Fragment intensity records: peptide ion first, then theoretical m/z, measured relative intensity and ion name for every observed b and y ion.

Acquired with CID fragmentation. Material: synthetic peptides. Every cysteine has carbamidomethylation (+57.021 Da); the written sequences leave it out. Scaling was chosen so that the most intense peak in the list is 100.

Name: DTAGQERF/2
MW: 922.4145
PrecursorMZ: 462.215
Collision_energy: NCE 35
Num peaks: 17
166.086 15 y1
217.082 35 b2
288.119 8 b3
290.148 3 y4(2+)
318.659 1 y5(2+)
322.187 15 y2
345.140 15 b4
354.177 35 y6(2+)
379.675 18 b7(2+)
404.701 9 y7(2+)
451.230 36 y3
473.199 9 b5
579.289 23 y4
602.242 6 b6
636.310 97 y5
707.347 100 y6
758.343 23 b7

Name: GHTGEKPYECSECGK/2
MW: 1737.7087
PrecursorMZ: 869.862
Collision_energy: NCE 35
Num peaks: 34
296.135 5 b3
353.157 1 b4
354.177 1 b7(2+)
364.165 10 y3
482.199 16 b5
493.208 2 y4
500.230 1 b9(2+)
565.218 1 y9(2+)
580.240 7 y5
580.245 7 b10(2+)
610.294 17 b6
623.761 1 b11(2+)
629.266 3 y10(2+)
688.283 2 b12(2+)
707.347 1 b7
722.298 6 y12(2+)
740.270 16 y6
768.298 5 b13(2+)
772.821 45 y13(2+)
796.809 8 b14(2+)
841.351 3 y14(2+)
870.410 1 b8
999.453 13 b9
1032.376 3 y8
1129.429 100 y9
1159.484 5 b10
1246.516 3 b11
1257.524 20 y10
1375.558 14 b12
1386.566 3 y11
1443.588 20 y12
1535.589 3 b13
1544.636 9 y13
1592.610 1 b14

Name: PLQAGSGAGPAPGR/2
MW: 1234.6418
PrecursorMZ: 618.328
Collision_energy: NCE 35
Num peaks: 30
175.119 2 y1
211.144 9 b2
232.140 2 y2
313.174 1 y7(2+)
329.193 68 y3
339.203 48 b3
400.230 8 y4
410.240 27 b4
413.712 1 y10(2+)
449.230 1 y11(2+)
467.261 9 b5
497.283 31 y5
513.260 37 y12(2+)
554.293 100 b6
554.305 100 y6
569.802 16 y13(2+)
611.315 5 b7
625.342 19 y7
682.352 62 b8
682.363 62 y8
739.373 11 b9
769.395 31 y9
826.417 99 y10
836.426 1 b10
897.454 80 y11
907.463 46 b11
1004.516 2 b12
1025.512 43 y12
1061.537 3 b13
1138.596 2 y13

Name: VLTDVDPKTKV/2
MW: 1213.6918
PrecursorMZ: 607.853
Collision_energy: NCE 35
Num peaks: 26
213.160 14 b2
246.181 4 y2
286.692 1 y5(2+)
314.207 7 b3
344.205 1 y6(2+)
347.229 6 y3
393.740 5 y7(2+)
429.234 11 b4
451.253 2 y8(2+)
475.324 2 y4
485.266 1 b9(2+)
501.777 74 y9(2+)
528.303 11 b5
549.314 17 b10(2+)
558.319 37 y10(2+)
572.377 100 y5
643.330 38 b6
687.404 26 y6
740.383 1 b7
786.472 16 y7
868.477 4 b8
901.499 16 y8
969.525 7 b9
1002.547 50 y9
1097.620 1 b10
1115.631 1 y10

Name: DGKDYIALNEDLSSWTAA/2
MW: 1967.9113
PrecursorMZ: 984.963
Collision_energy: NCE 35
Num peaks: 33
301.151 2 b3
416.178 8 b4
448.219 5 y4
535.251 5 y5
560.269 1 b10(2+)
579.241 12 b5
622.283 7 y6
674.325 10 b12(2+)
692.325 78 b6
735.367 10 y7
761.357 10 b14(2+)
763.362 48 b7
850.394 12 y8
854.397 15 b15(2+)
876.446 100 b8
904.921 22 b16(2+)
927.449 10 y17(2+)
940.439 59 b17(2+)
979.437 1 y9
990.489 3 b9
1093.480 47 y10
1119.532 22 b10
1206.564 27 y11
1234.559 15 b11
1277.601 41 y12
1347.643 27 b12
1390.685 8 y13
1434.675 13 b13
1521.707 11 b14
1553.748 1 y14
1668.775 1 y15
1707.786 12 b15
1808.834 1 b16

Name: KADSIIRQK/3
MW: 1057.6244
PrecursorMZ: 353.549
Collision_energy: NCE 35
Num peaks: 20
138.089 1 y2(2+)
147.113 5 y1
158.087 1 b3(2+)
200.139 1 b2
216.140 2 y3(2+)
258.145 2 b5(2+)
272.682 6 y4(2+)
275.171 100 y2
315.166 5 b3
329.224 4 y5(2+)
372.740 15 y6(2+)
392.737 6 b7(2+)
430.253 13 y7(2+)
431.272 12 y3
465.772 65 y8(2+)
515.282 3 b5
544.357 4 y4
628.366 1 b6
657.441 1 y5
784.468 1 b7

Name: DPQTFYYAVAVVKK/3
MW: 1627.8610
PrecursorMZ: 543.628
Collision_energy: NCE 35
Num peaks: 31
213.087 11 b2
237.176 1 y4(2+)
272.694 3 y5(2+)
275.208 3 y2
322.229 5 y6(2+)
341.146 7 b3
357.747 8 y7(2+)
374.276 6 y3
439.279 10 y8(2+)
442.193 8 b4
473.345 41 y4
520.811 18 y9(2+)
544.382 1 y5
589.262 3 b5
594.345 51 y10(2+)
643.450 23 y6
644.869 96 y11(2+)
708.898 100 y12(2+)
714.487 12 y7
752.325 9 b6
757.424 10 y13(2+)
877.551 5 y8
915.388 7 b7
986.425 12 b8
1040.614 2 y9
1085.494 2 b9
1156.531 1 b10
1187.682 1 y10
1255.599 1 b11
1288.730 1 y11
1354.668 1 b12